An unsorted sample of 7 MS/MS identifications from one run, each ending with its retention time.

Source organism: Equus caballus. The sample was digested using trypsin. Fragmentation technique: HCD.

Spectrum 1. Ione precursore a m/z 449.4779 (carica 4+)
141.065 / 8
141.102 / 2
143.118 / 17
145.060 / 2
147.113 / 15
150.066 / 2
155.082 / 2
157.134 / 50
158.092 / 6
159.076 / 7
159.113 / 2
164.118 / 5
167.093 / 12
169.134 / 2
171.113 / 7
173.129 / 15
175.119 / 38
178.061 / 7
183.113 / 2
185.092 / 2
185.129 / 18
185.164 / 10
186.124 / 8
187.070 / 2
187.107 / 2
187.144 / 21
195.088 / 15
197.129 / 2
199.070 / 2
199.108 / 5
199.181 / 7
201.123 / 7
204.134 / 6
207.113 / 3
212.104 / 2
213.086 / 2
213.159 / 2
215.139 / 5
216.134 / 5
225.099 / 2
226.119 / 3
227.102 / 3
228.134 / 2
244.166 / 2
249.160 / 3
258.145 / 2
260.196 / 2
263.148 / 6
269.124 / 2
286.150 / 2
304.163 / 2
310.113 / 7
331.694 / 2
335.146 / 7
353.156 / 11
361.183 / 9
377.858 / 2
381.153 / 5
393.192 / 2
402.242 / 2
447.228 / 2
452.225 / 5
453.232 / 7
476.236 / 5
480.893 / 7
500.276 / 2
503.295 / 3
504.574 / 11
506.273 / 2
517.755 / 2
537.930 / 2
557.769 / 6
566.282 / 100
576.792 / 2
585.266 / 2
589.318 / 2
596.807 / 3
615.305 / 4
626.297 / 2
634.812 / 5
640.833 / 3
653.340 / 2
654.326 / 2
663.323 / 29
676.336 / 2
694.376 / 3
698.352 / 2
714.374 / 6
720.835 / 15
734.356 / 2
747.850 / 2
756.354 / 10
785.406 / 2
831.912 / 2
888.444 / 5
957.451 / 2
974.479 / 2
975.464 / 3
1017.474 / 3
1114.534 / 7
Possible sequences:
1) ALVADGHPENERISMR, 0.99
Ion assignments:
mz,ion
175.119,y1
393.192,y3
506.273,y4
331.694,y5^2
453.232,y7^2
517.755,y8^2
566.282,y9^2
377.858,y9^3
634.812,y10^2
663.323,y11^2
720.835,y12^2
480.893,y12^3
756.354,y13^2
504.574,y13^3
185.129,b2
158.092,y1-17
888.444,y7-17
1017.474,y8-17
1114.534,y9-17
557.769,y9-17^2
626.297,y10-17^2
157.134,a2
143.118,int VA-28
159.076,int AD-28
167.093,int GH-28
171.113,int VA
173.129,int IS-28
183.113,int IS-18
185.164,int LV-28
187.070,int AD
195.088,int GH
199.108,int PE-28
201.123,int IS
213.159,int LV
227.102,int PE
286.150,int ER
310.113,int DGH
381.153,int ADGH
Elution time: 45.2 minutes

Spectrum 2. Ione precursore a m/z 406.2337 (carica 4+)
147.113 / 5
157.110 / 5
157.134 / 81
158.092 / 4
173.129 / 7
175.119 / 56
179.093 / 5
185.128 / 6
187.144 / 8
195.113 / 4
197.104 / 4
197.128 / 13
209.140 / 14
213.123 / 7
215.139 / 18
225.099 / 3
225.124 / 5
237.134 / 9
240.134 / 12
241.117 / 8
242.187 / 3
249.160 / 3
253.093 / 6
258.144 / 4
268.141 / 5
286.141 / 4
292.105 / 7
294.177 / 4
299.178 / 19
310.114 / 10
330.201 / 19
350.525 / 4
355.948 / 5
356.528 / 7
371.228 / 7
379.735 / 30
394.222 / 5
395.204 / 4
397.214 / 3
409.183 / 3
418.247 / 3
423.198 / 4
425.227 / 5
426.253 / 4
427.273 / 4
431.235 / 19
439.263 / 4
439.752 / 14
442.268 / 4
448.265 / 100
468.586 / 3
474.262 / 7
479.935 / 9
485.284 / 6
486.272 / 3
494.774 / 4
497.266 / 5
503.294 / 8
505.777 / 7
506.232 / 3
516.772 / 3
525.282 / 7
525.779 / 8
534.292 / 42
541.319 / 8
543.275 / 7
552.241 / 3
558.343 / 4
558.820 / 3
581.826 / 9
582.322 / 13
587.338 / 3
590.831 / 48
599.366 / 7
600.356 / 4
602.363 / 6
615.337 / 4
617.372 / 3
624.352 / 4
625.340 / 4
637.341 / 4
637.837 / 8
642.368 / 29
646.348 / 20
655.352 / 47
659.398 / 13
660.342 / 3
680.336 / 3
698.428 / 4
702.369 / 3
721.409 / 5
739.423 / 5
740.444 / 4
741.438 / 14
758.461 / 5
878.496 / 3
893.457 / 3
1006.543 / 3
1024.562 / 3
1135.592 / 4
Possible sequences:
1) AIKELGDHVTNLRR, 0.99
Ion assignments:
mz,ion
175.119,y1
558.343,y4
659.398,y5
330.201,y5^2
758.461,y6
379.735,y6^2
448.265,y7^2
299.178,y7^3
505.777,y8^2
534.292,y9^2
356.528,y9^3
590.831,y10^2
394.222,y10^3
655.352,y11^2
479.935,y12^3
185.128,b2
442.268,b4
646.348,b12^2
431.235,b12^3
157.110,y1-18
158.092,y1-17
427.273,y3-17
541.319,y4-17
642.368,y5-17
741.438,y6-17
878.496,y7-17
439.263,y7-18^2
439.752,y7-17^2
497.266,y8-17^2
525.282,y9-18^2
525.779,y9-17^2
581.826,y10-18^2
582.322,y10-17^2
213.123,b4-17^2
637.837,b12-17^2
157.134,a2
209.140,int HV-28
225.099,int DH-28
237.134,int HV
240.134,int KE-18
242.187,int IK
253.093,int DH
258.144,int KE
286.141,int LGD
310.114,int GDH
371.228,int IKE
409.183,int GDHV
423.198,int LGDH
485.284,int TNLR
Elution time: 42.0 minutes

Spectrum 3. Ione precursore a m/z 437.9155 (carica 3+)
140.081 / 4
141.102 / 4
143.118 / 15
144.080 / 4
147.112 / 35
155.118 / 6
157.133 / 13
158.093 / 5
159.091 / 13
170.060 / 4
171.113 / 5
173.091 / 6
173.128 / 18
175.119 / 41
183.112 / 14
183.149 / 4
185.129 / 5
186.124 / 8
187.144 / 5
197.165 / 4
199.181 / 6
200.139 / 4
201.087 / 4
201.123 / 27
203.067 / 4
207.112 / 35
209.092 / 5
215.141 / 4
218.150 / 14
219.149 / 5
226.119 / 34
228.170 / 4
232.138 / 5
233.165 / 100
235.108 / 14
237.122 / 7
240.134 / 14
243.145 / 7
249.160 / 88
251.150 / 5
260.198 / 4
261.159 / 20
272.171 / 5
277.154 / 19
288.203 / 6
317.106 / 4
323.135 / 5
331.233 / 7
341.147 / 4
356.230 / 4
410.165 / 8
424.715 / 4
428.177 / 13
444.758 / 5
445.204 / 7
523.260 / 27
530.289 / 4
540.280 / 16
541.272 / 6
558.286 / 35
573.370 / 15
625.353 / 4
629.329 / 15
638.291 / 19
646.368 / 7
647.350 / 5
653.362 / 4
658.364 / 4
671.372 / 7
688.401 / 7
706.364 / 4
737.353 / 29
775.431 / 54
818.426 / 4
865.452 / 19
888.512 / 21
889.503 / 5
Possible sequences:
1) YLFLSDNKLAK, 0.99
Ion assignments:
mz,ion
147.112,y1
218.150,y2
331.233,y3
573.370,y5
688.401,y6
775.431,y7
888.512,y8
444.758,y8^2
277.154,b2
200.139,y2-18
201.123,y2-17
671.372,y6-17
249.160,a2
317.106,int SDN
356.230,int NKL
445.204,int SDNK
Elution time: 65.1 minutes

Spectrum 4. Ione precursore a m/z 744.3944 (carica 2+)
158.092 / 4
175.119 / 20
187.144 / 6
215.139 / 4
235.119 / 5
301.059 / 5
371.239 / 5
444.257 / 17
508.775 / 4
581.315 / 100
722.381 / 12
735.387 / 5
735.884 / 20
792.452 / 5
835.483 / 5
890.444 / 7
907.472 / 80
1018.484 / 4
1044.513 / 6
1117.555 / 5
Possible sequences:
1) TLRVQGHDHPATR, 0.99
Ion assignments:
mz,ion
175.119,y1
444.257,y4
581.315,y5
1018.484,y9
1117.555,y10
215.139,b2
371.239,b3
792.452,b7
907.472,b8
158.092,y1-17
890.444,b8-17
187.144,a2
735.387,precursor-18^2
735.884,precursor-17^2
235.119,int HP
Elution time: 23.9 minutes

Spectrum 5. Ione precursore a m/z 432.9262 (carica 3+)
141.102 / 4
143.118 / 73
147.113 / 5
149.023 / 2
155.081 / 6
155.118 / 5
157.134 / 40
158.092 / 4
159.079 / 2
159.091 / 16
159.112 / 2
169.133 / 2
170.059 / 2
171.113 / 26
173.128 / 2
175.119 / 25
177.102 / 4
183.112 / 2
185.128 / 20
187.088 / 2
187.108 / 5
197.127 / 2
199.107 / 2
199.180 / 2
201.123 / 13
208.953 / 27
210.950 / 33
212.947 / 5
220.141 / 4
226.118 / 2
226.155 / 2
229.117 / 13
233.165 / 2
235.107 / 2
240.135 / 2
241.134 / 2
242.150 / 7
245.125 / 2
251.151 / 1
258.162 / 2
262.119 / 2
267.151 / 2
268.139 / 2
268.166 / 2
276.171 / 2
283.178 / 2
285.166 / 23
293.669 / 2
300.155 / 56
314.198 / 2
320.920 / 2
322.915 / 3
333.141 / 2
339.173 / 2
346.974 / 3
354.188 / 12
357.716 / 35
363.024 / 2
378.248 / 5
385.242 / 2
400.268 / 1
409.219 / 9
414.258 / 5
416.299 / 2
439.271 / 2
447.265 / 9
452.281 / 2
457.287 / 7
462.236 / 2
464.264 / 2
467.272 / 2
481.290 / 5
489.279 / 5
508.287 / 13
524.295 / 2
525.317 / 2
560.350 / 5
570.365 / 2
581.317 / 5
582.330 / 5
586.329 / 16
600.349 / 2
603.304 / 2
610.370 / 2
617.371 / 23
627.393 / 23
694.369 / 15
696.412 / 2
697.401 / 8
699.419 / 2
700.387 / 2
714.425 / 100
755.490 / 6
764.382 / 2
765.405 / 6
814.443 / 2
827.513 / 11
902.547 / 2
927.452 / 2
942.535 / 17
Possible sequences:
1) AVAIDLPGLGRSK, 0.99
Ion assignments:
mz,ion
147.113,y1
447.265,y4
560.350,y5
617.371,y6
714.425,y7
357.716,y7^2
827.513,y8
414.258,y8^2
942.535,y9
171.113,b2
242.150,b3
600.349,y6-17
696.412,y7-18
697.401,y7-17
143.118,a2
268.166,int LPG
300.155,int AID
481.290,int PGLGR
Apparently also in the isolation window: VAWVFSR, charge 2, m/z 432.74; its peaks: y1 175.119, y3 409.219, y4 508.287, y5 694.369, y6 765.405
Elution time: 67.6 minutes

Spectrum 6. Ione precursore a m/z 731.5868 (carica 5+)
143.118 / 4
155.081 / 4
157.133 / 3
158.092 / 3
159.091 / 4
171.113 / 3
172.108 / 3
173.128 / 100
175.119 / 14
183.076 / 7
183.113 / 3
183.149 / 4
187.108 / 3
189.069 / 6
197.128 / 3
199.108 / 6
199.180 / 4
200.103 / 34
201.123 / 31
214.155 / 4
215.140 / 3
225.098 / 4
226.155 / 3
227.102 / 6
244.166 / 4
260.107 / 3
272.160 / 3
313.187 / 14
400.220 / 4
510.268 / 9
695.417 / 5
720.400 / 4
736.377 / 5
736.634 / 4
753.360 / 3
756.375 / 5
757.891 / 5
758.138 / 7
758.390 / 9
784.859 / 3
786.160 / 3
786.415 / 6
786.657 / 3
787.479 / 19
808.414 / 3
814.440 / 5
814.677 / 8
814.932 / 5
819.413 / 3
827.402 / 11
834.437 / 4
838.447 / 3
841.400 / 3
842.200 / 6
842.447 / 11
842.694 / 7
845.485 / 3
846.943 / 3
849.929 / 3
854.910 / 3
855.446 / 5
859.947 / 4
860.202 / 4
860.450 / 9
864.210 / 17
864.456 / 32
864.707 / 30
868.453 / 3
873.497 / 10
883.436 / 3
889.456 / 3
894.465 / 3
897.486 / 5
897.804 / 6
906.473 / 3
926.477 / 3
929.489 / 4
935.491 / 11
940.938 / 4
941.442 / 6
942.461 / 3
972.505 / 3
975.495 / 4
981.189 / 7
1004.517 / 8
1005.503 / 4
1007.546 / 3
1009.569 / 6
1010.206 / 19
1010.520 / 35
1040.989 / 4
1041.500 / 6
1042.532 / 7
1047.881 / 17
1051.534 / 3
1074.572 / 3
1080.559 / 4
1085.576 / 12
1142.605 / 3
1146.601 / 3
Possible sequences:
1) TVAQIISHNSYRHEGSQGDIALLRLSSPITFSR, 0.99
Ion assignments:
mz,ion
175.119,y1
510.268,y4
720.400,y6
894.465,y8
1007.546,y9
695.417,y12^2
787.479,y14^2
873.497,y16^2
1009.569,y19^2
1142.605,y21^2
868.453,y23^3
897.486,y24^3
935.491,y25^3
981.189,y26^3
1047.881,y28^3
1085.576,y29^3
201.123,b2
272.160,b3
400.220,b4
1051.534,b10
1040.989,b19^2
158.092,y1-17
183.113,b2-18
173.128,a2
244.166,a3
313.187,int AQI
1041.500,b19^2 M+1
Elution time: 90.4 minutes

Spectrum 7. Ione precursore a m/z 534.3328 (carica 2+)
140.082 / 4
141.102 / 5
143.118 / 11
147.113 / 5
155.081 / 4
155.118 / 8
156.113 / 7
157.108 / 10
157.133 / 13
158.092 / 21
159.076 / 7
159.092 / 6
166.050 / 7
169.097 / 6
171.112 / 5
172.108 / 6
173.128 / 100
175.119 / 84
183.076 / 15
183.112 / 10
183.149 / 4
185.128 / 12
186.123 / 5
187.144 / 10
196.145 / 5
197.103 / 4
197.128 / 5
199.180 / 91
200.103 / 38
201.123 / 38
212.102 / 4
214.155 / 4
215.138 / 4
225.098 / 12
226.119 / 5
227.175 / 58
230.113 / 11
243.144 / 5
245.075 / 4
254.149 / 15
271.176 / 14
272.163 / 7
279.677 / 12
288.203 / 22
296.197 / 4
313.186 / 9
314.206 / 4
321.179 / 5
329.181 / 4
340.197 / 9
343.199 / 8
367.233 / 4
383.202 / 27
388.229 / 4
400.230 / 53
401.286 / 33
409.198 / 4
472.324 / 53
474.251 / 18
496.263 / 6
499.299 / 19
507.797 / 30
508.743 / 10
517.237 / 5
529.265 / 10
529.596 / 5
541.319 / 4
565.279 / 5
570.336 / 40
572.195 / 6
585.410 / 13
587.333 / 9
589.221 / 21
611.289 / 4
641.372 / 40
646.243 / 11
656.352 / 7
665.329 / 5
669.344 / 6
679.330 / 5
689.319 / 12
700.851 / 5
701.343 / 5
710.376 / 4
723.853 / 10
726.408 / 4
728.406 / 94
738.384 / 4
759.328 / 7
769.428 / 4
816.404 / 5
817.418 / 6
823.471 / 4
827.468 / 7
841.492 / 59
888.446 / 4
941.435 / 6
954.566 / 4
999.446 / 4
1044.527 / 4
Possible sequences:
1) LLLSAAVPAGR, 0.99
Ion assignments:
mz,ion
175.119,y1
400.230,y4
499.299,y5
570.336,y6
641.372,y7
728.406,y8
841.492,y9
954.566,y10
227.175,b2
157.108,y1-18
158.092,y1-17
383.202,y4-17
823.471,y9-18
199.180,a2
141.102,int PA-28
143.118,int AV-28
159.076,int SA
169.097,int PA
171.112,int AV
173.128,int LS-28
183.112,int LS-18
197.128,int VP
201.123,int LS
212.102,int SAA-18
226.119,int PAG
230.113,int SAA
296.197,int LLS-18
314.206,int LLS
329.181,int SAAV
343.199,int LSAA
Elution time: 67.9 minutes